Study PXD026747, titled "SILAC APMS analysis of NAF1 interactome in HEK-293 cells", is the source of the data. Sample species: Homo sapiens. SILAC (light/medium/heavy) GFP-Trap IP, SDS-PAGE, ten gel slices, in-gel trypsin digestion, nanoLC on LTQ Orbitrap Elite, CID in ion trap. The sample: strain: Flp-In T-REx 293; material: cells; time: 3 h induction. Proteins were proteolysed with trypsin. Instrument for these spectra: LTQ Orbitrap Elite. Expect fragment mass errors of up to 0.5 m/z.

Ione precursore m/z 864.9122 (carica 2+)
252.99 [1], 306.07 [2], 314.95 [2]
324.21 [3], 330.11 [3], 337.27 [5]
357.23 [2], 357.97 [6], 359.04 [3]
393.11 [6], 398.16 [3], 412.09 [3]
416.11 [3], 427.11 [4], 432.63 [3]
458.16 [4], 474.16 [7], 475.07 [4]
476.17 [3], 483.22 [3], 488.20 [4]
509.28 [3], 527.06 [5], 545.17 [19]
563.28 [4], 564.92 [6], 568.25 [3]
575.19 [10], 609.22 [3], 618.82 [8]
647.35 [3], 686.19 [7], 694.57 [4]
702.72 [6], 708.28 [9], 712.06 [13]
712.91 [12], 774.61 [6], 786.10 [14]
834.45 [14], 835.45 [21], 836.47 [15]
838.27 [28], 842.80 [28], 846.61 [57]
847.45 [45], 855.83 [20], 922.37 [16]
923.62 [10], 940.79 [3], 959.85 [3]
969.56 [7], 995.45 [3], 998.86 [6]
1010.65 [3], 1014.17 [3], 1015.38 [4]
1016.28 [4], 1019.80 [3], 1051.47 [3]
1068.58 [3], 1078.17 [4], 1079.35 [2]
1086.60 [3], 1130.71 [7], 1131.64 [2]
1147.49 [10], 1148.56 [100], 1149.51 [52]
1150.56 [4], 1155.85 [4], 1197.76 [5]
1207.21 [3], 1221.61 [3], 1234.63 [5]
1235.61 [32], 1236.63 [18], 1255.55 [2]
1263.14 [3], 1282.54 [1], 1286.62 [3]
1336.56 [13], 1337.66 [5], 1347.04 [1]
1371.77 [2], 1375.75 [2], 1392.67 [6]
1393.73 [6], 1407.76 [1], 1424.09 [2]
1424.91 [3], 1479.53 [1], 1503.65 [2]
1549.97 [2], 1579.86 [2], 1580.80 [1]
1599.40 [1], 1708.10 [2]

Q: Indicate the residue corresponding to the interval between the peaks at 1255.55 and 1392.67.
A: The gap comes to 137.12. The residue that fits is histidine (H), residue mass 137.06.

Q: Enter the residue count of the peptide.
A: Residue count: 15.

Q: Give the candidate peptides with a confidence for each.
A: TGFSTSPESPYTHWK(+4) (almost certain)

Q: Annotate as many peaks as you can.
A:
  306.07 b3
  337.27 y2
  393.11 b4
  474.16 y3
  563.28 b6-18
  575.19 y4
  786.10 y13^2
  835.45 y6
  855.83 p-18^2
  922.37 y7
  1051.47 y8
  1148.56 y9
  1149.51 y9 iso1
  1235.61 y10
  1236.63 y10 iso1
  1255.55 b12
  1336.56 y11
  1337.66 y11 iso1
  1392.67 b13
  1393.73 b13 iso1

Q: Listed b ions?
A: b3, b4, b12 and b13.

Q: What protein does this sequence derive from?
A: Protein arginine N-methyltransferase 1 (PRMT1, Q99873), residues 299 to 313.